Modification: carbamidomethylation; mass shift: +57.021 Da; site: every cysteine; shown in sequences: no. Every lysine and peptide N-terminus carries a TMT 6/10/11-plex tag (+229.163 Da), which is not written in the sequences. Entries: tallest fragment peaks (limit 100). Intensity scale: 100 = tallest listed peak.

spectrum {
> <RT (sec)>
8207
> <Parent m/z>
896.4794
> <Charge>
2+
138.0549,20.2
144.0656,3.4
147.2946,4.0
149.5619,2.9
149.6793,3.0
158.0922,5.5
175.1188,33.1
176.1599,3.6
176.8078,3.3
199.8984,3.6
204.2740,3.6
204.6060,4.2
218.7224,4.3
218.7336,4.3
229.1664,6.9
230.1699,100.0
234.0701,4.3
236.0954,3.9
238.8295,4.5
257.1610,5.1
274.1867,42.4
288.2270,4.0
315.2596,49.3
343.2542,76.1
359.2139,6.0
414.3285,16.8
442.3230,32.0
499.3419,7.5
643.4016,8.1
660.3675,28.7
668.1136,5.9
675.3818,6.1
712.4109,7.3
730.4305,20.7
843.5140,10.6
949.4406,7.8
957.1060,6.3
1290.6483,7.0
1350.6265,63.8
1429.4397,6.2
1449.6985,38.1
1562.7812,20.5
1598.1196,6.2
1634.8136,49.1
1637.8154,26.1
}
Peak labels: 175.12 (y1); 274.19 (y2); 660.37 (y6); 949.44 (y8); 1350.63 (y13); 1449.70 (y14); 343.25 (b1); 442.32 (b2); 499.34 (b3); 643.40 (b5); 730.43 (b6); 843.51 (b7); 1290.65 (b11); 158.09 (y1-NH3); 257.16 (y2-NH3); 315.26 (a1); 414.33 (a2); 230.17 (intact tag)
Peptide candidates:
1) LVGGSSICEGTVEVR [99%]
PTMs: only the fixed ones
Formula: C72[13C]4H131N20[15N]O26S
Error: +2.4 ppm
Backbone bonds with an ion: 10 of 14
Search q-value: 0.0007
From protein: T-cell surface glycoprotein CD5 (CD5, P06127)
Position in protein: 278-292
Taxon: Homo sapiens
Observed mass: 1790.944 Da
Order not shown by the fragments: G4-S5, C8-E9, G10-T11, V12-E13

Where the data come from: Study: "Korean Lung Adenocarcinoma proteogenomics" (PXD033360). Sample source (organism): Homo sapiens. Digestion was done with trypsin. MS2 spectra: HCD, acquired on Q Exactive.